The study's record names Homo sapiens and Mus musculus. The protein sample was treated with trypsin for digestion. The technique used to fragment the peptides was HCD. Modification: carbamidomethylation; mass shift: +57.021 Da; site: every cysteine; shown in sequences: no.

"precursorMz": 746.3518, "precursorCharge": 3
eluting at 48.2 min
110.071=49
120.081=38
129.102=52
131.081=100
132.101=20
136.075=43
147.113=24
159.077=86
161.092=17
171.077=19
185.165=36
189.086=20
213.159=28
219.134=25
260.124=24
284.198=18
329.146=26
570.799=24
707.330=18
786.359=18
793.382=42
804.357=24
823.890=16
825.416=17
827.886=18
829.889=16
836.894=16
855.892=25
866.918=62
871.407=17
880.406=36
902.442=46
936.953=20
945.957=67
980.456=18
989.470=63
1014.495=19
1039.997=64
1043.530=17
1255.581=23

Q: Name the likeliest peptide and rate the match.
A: SATSSAFSSRPGSPLHSMETSL
Probability: 99%
Alternative assignments: none close

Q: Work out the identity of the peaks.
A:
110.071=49 Imm-H
120.081=38 Imm-F
129.102=52 ?
131.081=100 a2
132.101=20 y1
136.075=43 ?
147.113=24 ?
159.077=86 b2
161.092=17 int TS-CO
171.077=19 int TS-H2O
185.165=36 ?
189.086=20 int TS
213.159=28 ?
219.134=25 y2
260.124=24 b3
284.198=18 ?
329.146=26 b4-H2O
570.799=24 ?
707.330=18 ?
786.359=18 ?
793.382=42 y15(2+)
804.357=24 y7
823.890=16 ?
825.416=17 ?
827.886=18 ?
829.889=16 ?
836.894=16 ?
855.892=25 ?
866.918=62 y16(2+)
871.407=17 ?
880.406=36 ?
902.442=46 y17(2+)
936.953=20 y18-H2O(2+)
945.957=67 y18(2+)
980.456=18 y19-H2O(2+)
989.470=63 y19(2+)
1014.495=19 y9
1039.997=64 y20(2+)
1043.530=17 ?
1255.581=23 ?

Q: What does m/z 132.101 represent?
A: Assignment for m/z 132.101: y1, i.e. the last residue (L), charge 1+.

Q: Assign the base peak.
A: The peak at m/z 131.081 is a2: the first 2 residues (SA), charge 1+, minus CO.

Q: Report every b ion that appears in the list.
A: b2 and b3.

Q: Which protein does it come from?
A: Calcium-transporting ATPase (Atp2b3, Q0VF55, Mus musculus), residues 1199 to 1220.